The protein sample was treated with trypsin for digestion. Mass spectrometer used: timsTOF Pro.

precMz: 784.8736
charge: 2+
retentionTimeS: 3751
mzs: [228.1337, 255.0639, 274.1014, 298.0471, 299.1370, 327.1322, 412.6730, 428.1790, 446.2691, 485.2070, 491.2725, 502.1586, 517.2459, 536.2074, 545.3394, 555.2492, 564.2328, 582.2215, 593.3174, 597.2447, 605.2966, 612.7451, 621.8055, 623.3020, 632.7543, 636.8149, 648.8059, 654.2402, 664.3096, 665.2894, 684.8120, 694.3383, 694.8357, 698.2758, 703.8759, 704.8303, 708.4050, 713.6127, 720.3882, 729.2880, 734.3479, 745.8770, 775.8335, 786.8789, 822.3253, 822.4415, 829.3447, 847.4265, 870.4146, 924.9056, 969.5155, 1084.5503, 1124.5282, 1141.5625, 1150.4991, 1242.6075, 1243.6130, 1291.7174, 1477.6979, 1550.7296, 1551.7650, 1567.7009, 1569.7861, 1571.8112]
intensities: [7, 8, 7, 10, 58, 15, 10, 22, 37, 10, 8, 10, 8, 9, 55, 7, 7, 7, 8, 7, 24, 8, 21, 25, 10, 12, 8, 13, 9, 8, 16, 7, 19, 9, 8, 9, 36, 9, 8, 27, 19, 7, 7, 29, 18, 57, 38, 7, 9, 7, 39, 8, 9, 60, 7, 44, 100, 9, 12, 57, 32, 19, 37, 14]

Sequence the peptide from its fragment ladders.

The precursor ion at m/z 784.8736 carries charge 2+, so its neutral mass is 1567.733 Da.

Take water plus a proton (19.018) as the start and read the y series from the C-terminus:
y? 446.2691: +427.2513 = a stretch that the mass alone does not identify
y? 545.3394: +99.0703 = V
y? 708.4050: +163.0656 = Y
y? 822.4415: +114.0365 = N
y? 969.5155: +147.0740 = F
y? 1084.5503: +115.0348 = D
y? 1141.5625: +57.0122 = G
y? 1242.6075: +101.0450 = T
From the last y ion up to MH+: 326.13 = a gap consistent with Y + Y

b ions, from the N-terminus, starting at a proton (1.007):
b2 327.1322: +326.1249 = a gap consistent with Y + Y
b3 428.1790: +101.0468 = T
b4 485.2070: +57.0280 = G

What the steps support is [gap 326.1249]TGDFNYV[gap 427.2513]; they leave the rest open.

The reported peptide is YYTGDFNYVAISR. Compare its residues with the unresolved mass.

The gap of 326.1249 is YY, calculated 326.127.
The gap of 427.2513 is AISR, calculated 427.254.
Calculated mass 1567.731 Da; observed 1567.733 Da.

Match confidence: very high
Matched peaks: 446.2691 y_4 | 545.3394 y_5 | 708.4050 y_6 | 822.4415 y_7 | 969.5155 y_8 | 1084.5503 y_9 | 1141.5625 y_10 | 1242.6075 y_11 | 621.8055 y_11^2 | 327.1322 b_2 | 428.1790 b_3 | 485.2070 b_4 | 1124.5282 y_10-17 | 694.3383 y_12-18^2 | 694.8357 y_12-17^2 | 582.2215 b_5-18 | 729.2880 b_6-18 | 299.1370 a_2 | 274.1014 internal TGD